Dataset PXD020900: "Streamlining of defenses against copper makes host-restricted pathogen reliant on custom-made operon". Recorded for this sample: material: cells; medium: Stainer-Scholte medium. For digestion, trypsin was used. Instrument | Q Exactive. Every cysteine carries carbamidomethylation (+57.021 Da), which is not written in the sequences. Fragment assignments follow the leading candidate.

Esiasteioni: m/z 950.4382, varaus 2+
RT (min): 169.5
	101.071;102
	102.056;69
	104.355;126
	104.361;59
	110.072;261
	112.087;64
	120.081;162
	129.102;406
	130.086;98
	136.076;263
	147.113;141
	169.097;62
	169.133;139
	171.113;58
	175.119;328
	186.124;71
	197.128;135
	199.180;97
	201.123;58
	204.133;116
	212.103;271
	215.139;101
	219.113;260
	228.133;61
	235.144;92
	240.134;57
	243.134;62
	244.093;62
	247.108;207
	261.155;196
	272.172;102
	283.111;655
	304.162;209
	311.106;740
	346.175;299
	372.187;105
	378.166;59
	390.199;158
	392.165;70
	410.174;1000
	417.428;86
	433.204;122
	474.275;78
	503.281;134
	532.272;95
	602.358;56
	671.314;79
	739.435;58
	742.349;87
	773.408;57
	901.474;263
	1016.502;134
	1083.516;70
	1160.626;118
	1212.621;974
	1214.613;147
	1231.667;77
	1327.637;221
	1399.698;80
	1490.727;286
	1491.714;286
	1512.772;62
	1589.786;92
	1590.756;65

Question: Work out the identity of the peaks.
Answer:
175.119: y1
304.162: y2
433.204: y3
532.272: y4
773.408: y6
901.474: y7
1016.502: y8
1212.621: y10
1327.637: y11
1589.786: y13
311.106: b2
410.174: b3
247.108: b2-64
346.175: b3-64
392.165: b3-18
283.111: a2
169.133: PV-28 internal
197.128: PV internal
244.093: DQ internal
378.166: VYD internal
101.071: imm(Q)
102.056: imm(E)
112.087: imm(R-17)
136.076: imm(Y)

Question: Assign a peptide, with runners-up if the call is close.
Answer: M(ox)YVYDPVDQQLVEER
Conf.: 0.90